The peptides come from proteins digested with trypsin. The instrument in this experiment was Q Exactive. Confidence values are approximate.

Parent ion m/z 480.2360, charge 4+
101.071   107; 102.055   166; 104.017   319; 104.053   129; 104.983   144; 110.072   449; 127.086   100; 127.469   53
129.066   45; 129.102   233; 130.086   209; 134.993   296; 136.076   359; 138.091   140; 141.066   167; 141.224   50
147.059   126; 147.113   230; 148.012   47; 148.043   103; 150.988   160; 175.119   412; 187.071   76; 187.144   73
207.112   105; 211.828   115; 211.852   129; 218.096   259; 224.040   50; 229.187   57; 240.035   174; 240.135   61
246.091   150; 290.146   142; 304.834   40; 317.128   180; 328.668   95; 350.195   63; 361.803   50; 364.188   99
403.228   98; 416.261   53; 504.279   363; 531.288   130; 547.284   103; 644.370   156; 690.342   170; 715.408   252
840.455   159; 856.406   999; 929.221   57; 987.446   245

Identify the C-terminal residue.
Arginine, symbol R.

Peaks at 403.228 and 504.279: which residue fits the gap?
The spacing comes out at 101.051. That corresponds to threonine (T), residue mass 101.048.

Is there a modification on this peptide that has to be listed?
None.

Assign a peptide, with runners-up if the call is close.
RGFGTHAEMLQGETLDR [high]

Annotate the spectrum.
101.071 immonium Q | 102.055 immonium E | 104.053 immonium M | 110.072 immonium H | 175.119 y1 | 290.146 y2 | 328.668 b6++ | 364.188 b7++ | 403.228 y3 | 504.279 y4 | 690.342 y6 | 856.406 b8 | 987.446 b9

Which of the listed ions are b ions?
b6, b7, b8 and b9.

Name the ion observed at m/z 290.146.
mz=290.146; ion=y2; description=the last 2 residues (DR), charge 1+

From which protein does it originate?
Surfactin synthase subunit 3 (srfAC, Q08787), residues 1242 to 1258.